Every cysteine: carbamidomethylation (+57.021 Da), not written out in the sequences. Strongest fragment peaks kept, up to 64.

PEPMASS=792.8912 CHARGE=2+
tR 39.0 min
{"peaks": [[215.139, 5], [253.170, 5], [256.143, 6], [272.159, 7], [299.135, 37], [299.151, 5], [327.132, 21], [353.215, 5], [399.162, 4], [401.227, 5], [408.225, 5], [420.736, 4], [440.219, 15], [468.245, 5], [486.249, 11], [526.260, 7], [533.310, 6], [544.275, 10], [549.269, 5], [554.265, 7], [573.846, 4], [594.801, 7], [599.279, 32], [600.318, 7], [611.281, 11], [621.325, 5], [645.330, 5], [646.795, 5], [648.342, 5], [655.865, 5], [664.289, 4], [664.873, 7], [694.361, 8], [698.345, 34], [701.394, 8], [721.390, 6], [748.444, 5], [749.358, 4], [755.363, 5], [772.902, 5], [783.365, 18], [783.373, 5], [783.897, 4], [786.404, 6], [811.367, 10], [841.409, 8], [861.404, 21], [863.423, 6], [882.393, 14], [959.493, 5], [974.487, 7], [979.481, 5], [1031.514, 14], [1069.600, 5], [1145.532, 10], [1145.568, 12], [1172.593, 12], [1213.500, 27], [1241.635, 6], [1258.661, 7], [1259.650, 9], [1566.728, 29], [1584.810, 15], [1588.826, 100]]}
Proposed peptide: YYLNGLYVHTVNE [0.99]
Calculated monoisotopic mass: 1583.7620 Da
Bond coverage: 7 of 12
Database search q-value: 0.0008
From protein: Beta sliding clamp (dnaN, B8GXP6)
Residues: 154-166
Organism: Caulobacter vibrioides
Neutral mass: 1583.768 Da
Peak identities: {"299.135": "a2", "327.132": "b2", "440.219": "b3", "554.265": "b4", "599.279": "y5", "611.281": "b5", "698.345": "y6", "783.897": "p-H2O(2+)", "861.404": "y7", "974.487": "y8", "1031.514": "y9", "1145.568": "y10", "1241.635": "y11-NH3", "1258.661": "y11"}

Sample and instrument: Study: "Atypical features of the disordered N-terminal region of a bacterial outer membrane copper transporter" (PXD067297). organism=Caulobacter vibrioides NA1000. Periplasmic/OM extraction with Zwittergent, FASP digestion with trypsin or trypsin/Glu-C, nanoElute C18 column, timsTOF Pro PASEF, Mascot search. Experimental condition: strain: NA1000; medium: PYE. The peptides come from proteins digested with trypsin. Instrument used: timsTOF Pro.